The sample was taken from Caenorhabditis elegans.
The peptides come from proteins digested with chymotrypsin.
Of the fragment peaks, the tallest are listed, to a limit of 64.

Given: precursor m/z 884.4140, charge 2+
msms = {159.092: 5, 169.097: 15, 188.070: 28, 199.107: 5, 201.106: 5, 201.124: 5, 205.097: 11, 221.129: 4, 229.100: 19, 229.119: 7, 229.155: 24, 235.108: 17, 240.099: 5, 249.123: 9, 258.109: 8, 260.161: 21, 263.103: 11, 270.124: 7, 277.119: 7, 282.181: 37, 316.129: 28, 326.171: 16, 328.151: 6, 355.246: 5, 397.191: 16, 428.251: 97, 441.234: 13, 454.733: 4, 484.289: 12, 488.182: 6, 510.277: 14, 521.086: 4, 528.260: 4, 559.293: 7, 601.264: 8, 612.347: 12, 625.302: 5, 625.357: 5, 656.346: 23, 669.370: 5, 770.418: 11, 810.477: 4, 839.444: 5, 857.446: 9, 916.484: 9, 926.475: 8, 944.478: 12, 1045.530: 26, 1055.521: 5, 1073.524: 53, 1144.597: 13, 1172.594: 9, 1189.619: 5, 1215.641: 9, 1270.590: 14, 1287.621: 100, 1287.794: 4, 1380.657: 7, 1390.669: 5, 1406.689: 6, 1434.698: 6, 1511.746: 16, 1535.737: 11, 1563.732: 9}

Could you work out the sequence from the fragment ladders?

With m/z 884.4140 and charge 2+, the precursor has a neutral mass of 1766.813 Da.

b ions: N-terminus first, starting mass one proton (1.007):
b? 355.246: +354.239 = a gap that this step does not resolve
b? 484.289: +129.043 = E
b? 612.347: +128.058 = Q
b? 669.370: +57.023 = G
b? 770.418: +101.048 = T
b? 857.446: +87.028 = S
b? 944.478: +87.032 = S
b? 1073.524: +129.046 = E
b? 1172.594: +99.070 = V
b? 1287.621: +115.027 = D
b? 1434.698: +147.077 = F
b? 1563.732: +129.034 = E
Delta mass, final b ion to full peptide (MH+ minus water): 186.08 = W

That gives <gap 354.239>EQGTSSEVDFEW; these steps do not settle the rest.

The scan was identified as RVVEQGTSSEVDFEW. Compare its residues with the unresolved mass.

Gap 354.239 -> RVV (354.238)
The peptide's calculated mass is 1766.811 Da.

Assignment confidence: 99%
Peak annotations: y1 205.097, b3 355.246, b4 484.289, b5 612.347, b6 669.370, b7 770.418, b8 857.446, b9 944.478, b10 1073.524, b11 1172.594, b12 1287.621, b13 1434.698, b14 1563.732, y2-H2O 316.129, b8-H2O 839.444, b9-H2O 926.475, b10-H2O 1055.521, b10-H2O(2+) 528.260, b12-NH3 1270.590, a9 916.484, a10 1045.530, a11 1144.597, a13 1406.689, a14 1535.737, immonium W 159.092